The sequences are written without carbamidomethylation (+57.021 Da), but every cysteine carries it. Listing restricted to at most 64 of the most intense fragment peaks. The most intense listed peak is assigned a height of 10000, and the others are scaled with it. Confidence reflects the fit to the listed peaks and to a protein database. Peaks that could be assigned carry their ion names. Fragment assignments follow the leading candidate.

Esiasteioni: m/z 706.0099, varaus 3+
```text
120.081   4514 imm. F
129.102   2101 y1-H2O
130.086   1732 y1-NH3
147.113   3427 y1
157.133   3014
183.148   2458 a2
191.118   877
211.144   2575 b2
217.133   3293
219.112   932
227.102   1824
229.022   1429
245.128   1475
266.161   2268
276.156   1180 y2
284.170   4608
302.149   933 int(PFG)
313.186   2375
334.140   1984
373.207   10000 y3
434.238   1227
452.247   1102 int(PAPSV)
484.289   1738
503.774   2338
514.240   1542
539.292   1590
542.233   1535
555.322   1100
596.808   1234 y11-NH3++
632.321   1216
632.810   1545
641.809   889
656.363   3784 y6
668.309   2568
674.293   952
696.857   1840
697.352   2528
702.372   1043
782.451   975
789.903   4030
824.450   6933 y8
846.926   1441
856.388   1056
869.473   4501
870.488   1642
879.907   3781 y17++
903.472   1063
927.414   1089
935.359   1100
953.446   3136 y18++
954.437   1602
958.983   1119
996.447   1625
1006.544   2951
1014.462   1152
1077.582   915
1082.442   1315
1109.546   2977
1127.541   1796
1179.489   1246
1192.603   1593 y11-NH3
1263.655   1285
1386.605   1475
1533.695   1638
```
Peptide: LPFGSSCTGTFHPAPSVPEK, strong
Calculated monoisotopic mass: 2115.0095 Da
Explained intensity: 37%
Protein: Protein bassoon (BSN, Q9UPA5)
Observed mass: 2115.008 Da
Residues the ladder does not order: L1-P2, G4-H12, P13-A14, P15-V17
Likely interfering peptide: AIQINPAFADAHSNLASIHK [z=3] - y2 284.170, b3 313.186, y4 484.289, y5 555.322, y7 782.451, y9 1006.544, y10 1077.582

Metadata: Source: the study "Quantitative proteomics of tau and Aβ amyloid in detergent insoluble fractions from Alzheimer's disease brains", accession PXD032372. Organism(s): Homo sapiens. Sample details: material: frontal cortex; clinical group: Alzheimer's disease. Digestion enzyme: trypsin. The peptide ions were fragmented by HCD; the mass spectrometer was Orbitrap Eclipse.